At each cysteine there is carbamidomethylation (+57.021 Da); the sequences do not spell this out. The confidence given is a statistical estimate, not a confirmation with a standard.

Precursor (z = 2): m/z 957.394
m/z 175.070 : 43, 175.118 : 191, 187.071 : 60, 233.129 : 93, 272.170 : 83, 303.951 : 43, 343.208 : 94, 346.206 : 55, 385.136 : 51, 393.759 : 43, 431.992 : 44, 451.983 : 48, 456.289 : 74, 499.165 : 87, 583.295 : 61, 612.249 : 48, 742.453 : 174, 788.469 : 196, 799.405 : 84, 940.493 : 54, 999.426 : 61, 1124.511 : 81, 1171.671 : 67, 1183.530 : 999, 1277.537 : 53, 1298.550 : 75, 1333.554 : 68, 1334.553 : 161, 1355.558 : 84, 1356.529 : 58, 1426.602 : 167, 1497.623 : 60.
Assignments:
175.118: y1
272.170: y2
343.208: y3
456.289: y4
799.405: y7
1183.530: y11
1298.550: y12
1355.558: y13
1426.602: y14
187.071: internal-EG
385.136: internal-DPGD
Suggested sequence: GDEGEAGDPGDDNNDIAPR
Confidence: 99%
Modifications: none | Elemental formula: C74H112N24O36 | Calculated mass: 1912.7671 Da | Bond coverage: 9 of 18 | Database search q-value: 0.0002 | Source protein: Collagen alpha-1(VI) chain (COL6A1, P12109) | Protein's organism: Homo sapiens | Stretches of unproven order: G1-E5, P9-D12, N13-D15

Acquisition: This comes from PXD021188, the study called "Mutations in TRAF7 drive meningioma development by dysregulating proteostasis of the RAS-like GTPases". This one is from Homo sapiens. Sample conditions: material: primary meningeal cells; extract: tryptic digest, total proteome. Proteolysis: trypsin. The instrument was Q Exactive HF.